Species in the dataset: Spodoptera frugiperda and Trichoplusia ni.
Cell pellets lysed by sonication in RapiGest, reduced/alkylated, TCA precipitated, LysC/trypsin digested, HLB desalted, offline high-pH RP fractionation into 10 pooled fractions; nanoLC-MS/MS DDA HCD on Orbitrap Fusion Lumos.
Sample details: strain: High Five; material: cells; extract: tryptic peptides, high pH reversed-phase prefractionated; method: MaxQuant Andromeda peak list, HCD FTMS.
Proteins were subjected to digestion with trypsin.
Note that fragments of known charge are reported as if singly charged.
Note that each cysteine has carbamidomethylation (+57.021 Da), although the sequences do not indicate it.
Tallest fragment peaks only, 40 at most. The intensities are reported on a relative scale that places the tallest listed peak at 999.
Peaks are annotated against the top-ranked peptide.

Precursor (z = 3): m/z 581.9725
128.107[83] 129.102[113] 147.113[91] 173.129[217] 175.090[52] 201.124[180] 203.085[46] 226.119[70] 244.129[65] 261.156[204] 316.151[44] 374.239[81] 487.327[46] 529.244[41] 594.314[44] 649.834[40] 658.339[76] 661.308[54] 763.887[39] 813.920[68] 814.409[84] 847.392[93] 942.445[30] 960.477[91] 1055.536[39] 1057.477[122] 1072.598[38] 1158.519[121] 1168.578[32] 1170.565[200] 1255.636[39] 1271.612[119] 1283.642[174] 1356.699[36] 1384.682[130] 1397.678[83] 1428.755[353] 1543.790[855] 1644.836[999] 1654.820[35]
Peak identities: y13 1644.836, y12 1543.790, y11 1428.755, a2 173.129, y2 261.156, b2 201.124, y1-H2O 129.102, y1 147.113, y13-NH3 2+ 814.409, y3 374.239, y10 2+ 658.339, y13-H2O 2+ 813.920, y2-NH3 244.129, y4 487.327, b3 316.151, y9 2+ 594.314, y10-NH3 2+ 649.834, y12-NH3 2+ 763.887, y8 1072.598
Suggested sequence: VTDLQDRWNELLNK
Match confidence: 99%
Alternative assignments: none in contention
Chemical formula: C76H122N22O25
Theoretical neutral mass: 1742.8951 Da
Explained intensity: 68%
Bonds covered: 10 of 13
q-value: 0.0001
Taxon: Trichoplusia ni
Residues the ladder does not order: R7-E10